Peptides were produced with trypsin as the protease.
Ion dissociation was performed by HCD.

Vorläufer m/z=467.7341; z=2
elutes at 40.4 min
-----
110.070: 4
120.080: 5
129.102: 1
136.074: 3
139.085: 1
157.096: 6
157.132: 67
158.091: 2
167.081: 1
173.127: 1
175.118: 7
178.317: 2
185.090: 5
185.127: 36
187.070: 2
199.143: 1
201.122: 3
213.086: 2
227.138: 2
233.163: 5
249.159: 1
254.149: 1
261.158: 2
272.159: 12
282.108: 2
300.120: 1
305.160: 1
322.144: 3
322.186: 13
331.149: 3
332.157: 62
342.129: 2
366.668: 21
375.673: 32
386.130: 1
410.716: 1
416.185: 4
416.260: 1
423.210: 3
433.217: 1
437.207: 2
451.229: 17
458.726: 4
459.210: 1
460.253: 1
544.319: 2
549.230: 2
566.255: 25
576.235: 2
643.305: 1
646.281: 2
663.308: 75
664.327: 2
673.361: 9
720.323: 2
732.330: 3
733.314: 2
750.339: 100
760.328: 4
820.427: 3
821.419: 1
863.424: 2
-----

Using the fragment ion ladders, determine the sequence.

A neutral mass of 933.454 Da follows from the precursor at m/z 467.7341 with charge 2+.

y ladder, read from the C-terminal end, beginning with water plus a proton (19.018):
y1 175.118: +156.100 = R
y2 322.186: +147.068 = F
y3 451.229: +129.043 = E
y4 566.255: +115.026 = D
y5 663.308: +97.053 = P
y6 750.339: +87.031 = S
y7 863.424: +113.085 = L/I
What is left from the last y ion to MH+: 71.04 = A

b ions in order from the N-terminus, measured from a proton (1.007):
b2 185.127: +184.120 = a gap that could be A + L/I
b3 272.159: +87.032 = S

Sequence matched: ALSPDEFR (theoretical mass 933.456 Da). Caveat: nothing in these steps tells L from I.

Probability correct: 0.99
Explained peaks: y_6 at 750.339 | y_5 at 663.308 | a_2 at 157.132 | y_5^2+ at 332.157 | b_2 at 185.127 | y_6^2+ at 375.673 | y_4 at 566.255 | y_6-H2O^2+ at 366.668 | y_3 at 451.229 | y_2 at 322.186 | b_3 at 272.159 | y_1 at 175.118 | internal SP-CO at 157.096 | internal SP at 185.090 | Imm-F at 120.080 | p-H2O^2+ at 458.726 | y_7-H2O^2+ at 423.210 | internal LS at 201.122 | y_6-H2O at 732.330 | y_5-NH3 at 646.281 | internal SPD-H2O at 282.108 | y_6-NH3 at 733.314 | y_1-NH3 at 158.091 | y_7 at 863.424 | internal PD at 213.086 | internal PDE at 342.129 | y_4-NH3 at 549.230 | internal SP-H2O at 167.081 | internal SPD at 300.120 | b_3-H2O at 254.149 | internal LS-CO at 173.127 | y_3-H2O at 433.217 | y_2-NH3 at 305.160